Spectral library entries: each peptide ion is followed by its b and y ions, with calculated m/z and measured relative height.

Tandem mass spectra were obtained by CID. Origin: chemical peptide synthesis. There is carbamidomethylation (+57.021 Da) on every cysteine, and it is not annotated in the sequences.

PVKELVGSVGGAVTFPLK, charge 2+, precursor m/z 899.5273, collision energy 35
325.223 / 3% (b3+)
357.250 / 16% (y3+)
454.266 / 12% (b4+)
455.274 / 3% (b9++)
483.785 / 2% (b10++)
494.795 / 3% (y10++)
504.318 / 9% (y4+)
512.295 / 2% (b11++)
538.311 / 2% (y11++)
547.814 / 3% (b12++)
567.350 / 10% (b5+)
597.348 / 3% (b13++)
605.366 / 12% (y5+)
616.356 / 9% (y13++)
647.872 / 7% (b14++)
666.419 / 57% (b6+)
672.898 / 5% (y14++)
704.434 / 9% (y6+)
721.406 / 2% (b15++)
723.440 / 17% (b7+)
737.419 / 5% (y15++)
769.932 / 7% (b16++)
775.471 / 12% (y7+)
801.467 / 28% (y16++)
810.472 / 22% (b8+)
826.475 / 17% (b17++)
832.493 / 19% (y8+)
851.001 / 7% (y17++)
889.514 / 41% (y9+)
909.540 / 21% (b9+)
966.562 / 16% (b10+)
988.583 / 22% (y10+)
1023.583 / 7% (b11+)
1075.615 / 26% (y11+)
1094.620 / 10% (b12+)
1132.636 / 100% (y12+)
1193.689 / 14% (b13+)
1231.704 / 41% (y13+)
1294.737 / 12% (b14+)
1344.789 / 16% (y14+)
1441.805 / 28% (b15+)
1473.831 / 9% (y15+)
1538.858 / 2% (b16+)
1601.926 / 2% (y16+)
1651.942 / 2% (b17+)

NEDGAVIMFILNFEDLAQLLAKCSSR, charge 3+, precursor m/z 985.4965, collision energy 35
359.120 / 1% (b3+)
487.178 / 3% (b5+)
509.214 / 1% (y4+)
586.247 / 6% (b6+)
637.309 / 1% (y5+)
681.364 / 2% (y12++)
699.331 / 4% (b7+)
708.346 / 2% (y6+)
745.885 / 2% (y13++)
819.419 / 5% (y14++)
821.430 / 2% (y7+)
830.371 / 4% (b8+)
876.441 / 35% (y15++)
932.983 / 20% (y16++)
934.514 / 8% (y8+)
1063.059 / 42% (y18++)
1090.524 / 4% (b10+)
1128.579 / 69% (y19++)
1133.609 / 1% (y10+)
1185.121 / 100% (y20++)
1203.608 / 5% (b11+)
1234.656 / 49% (y21++)
1246.694 / 1% (y11+)
1270.174 / 8% (y22++)
1298.685 / 15% (y23++)
1347.169 / 1% (b24++)
1356.198 / 31% (y24++)

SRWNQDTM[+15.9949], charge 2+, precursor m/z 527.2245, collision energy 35
166.053 / 32% (y1+)
244.140 / 26% (b2+)
267.101 / 40% (y2+)
382.128 / 38% (y3+)
394.178 / 6% (b6++)
430.220 / 14% (b3+)
444.702 / 8% (b7++)
483.709 / 6% (y7++)
510.186 / 46% (y4+)
544.263 / 30% (b4+)
624.229 / 28% (y5+)
672.321 / 76% (b5+)
787.348 / 56% (b6+)
810.309 / 36% (y6+)
888.396 / 100% (b7+)

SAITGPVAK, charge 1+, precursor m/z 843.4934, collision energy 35
272.160 / 2% (b3+)
317.218 / 2% (y3+)
373.208 / 4% (b4+)
414.271 / 49% (y4+)
430.230 / 6% (b5+)
471.293 / 57% (y5+)
527.282 / 2% (b6+)
572.340 / 100% (y6+)
626.351 / 18% (b7+)
685.424 / 28% (y7+)
697.388 / 26% (b8+)
756.461 / 5% (y8+)

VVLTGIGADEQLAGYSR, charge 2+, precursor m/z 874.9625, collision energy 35
262.151 / 5% (y2+)
312.228 / 2% (b3+)
413.276 / 5% (b4+)
425.214 / 9% (y3+)
470.297 / 9% (b5+)
482.236 / 48% (y4+)
553.273 / 32% (y5+)
555.265 / 6% (y10++)
583.381 / 24% (b6+)
640.403 / 8% (b7+)
666.357 / 21% (y6+)
668.828 / 2% (y13++)
711.440 / 10% (b8+)
719.352 / 22% (y14++)
775.894 / 31% (y15++)
794.416 / 13% (y7+)
825.428 / 3% (y16++)
826.467 / 6% (b9+)
923.458 / 12% (y8+)
955.509 / 5% (b10+)
1038.485 / 29% (y9+)
1083.568 / 9% (b11+)
1109.522 / 24% (y10+)
1166.544 / 100% (y11+)
1196.652 / 19% (b12+)
1267.689 / 25% (b13+)
1279.628 / 14% (y12+)
1324.711 / 7% (b14+)
1336.649 / 28% (y13+)
1437.697 / 10% (y14+)
1487.774 / 13% (b15+)
1550.781 / 3% (y15+)
1574.806 / 3% (b16+)

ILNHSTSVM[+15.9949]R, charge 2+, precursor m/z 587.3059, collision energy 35
227.175 / 6% (b2+)
322.154 / 3% (y2+)
341.218 / 5% (b3+)
417.200 / 27% (y7++)
421.223 / 3% (y3+)
474.222 / 100% (y8++)
478.277 / 23% (b4+)
508.255 / 11% (y4+)
530.764 / 29% (y9++)
565.309 / 19% (b5+)
609.302 / 29% (y5+)
666.357 / 3% (b6+)
696.334 / 66% (y6+)
833.393 / 34% (y7+)
852.457 / 5% (b8+)
947.436 / 21% (y8+)
999.493 / 5% (b9+)

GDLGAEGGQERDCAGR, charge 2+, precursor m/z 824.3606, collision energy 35
463.208 / 10% (y4+)
524.733 / 1% (y9++)
553.244 / 12% (y10++)
578.235 / 2% (y5+)
653.284 / 1% (y12++)
673.276 / 1% (b13++)
681.794 / 2% (y13++)
734.336 / 2% (y6+)
738.336 / 100% (y14++)
785.342 / 3% (b9+)
914.385 / 1% (b10+)
1070.486 / 1% (b11+)
1185.513 / 11% (b12+)
1473.602 / 2% (b15+)

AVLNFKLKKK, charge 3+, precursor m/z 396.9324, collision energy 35
171.113 / 8% (b2+)
453.300 / 6% (y7++)
509.842 / 100% (y8++)
521.842 / 1% (b9++)
559.376 / 5% (y9++)

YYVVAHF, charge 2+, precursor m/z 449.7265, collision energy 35
166.086 / 1% (y1+)
303.145 / 3% (y2+)
327.134 / 50% (b2+)
367.187 / 2% (b6++)
374.182 / 8% (y3+)
426.202 / 15% (b3+)
473.251 / 27% (y4+)
525.271 / 3% (b4+)
572.319 / 100% (y5+)
733.367 / 2% (b6+)
735.382 / 5% (y6+)

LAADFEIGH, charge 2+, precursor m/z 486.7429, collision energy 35
156.077 / 3% (y1+)
185.128 / 34% (b2+)
213.098 / 6% (y2+)
228.116 / 2% (y4++)
256.166 / 7% (b3+)
301.650 / 1% (y5++)
326.182 / 9% (y3+)
371.193 / 16% (b4+)
394.682 / 9% (y7++)
430.201 / 15% (y8++)
455.225 / 27% (y4+)
518.261 / 10% (b5+)
602.293 / 25% (y5+)
647.304 / 25% (b6+)
717.320 / 25% (y6+)
760.388 / 3% (b7+)
788.357 / 100% (y7+)
817.409 / 1% (b8+)
859.394 / 12% (y8+)

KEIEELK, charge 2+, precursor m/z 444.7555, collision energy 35
147.113 / 11% (y1+)
258.145 / 4% (b2+)
260.197 / 100% (y2+)
371.229 / 13% (b3+)
371.703 / 5% (b6++)
380.708 / 1% (y6++)
389.239 / 9% (y3+)
500.271 / 8% (b4+)
518.282 / 8% (y4+)
629.314 / 75% (b5+)
631.366 / 41% (y5+)
742.398 / 26% (b6+)
760.409 / 80% (y6+)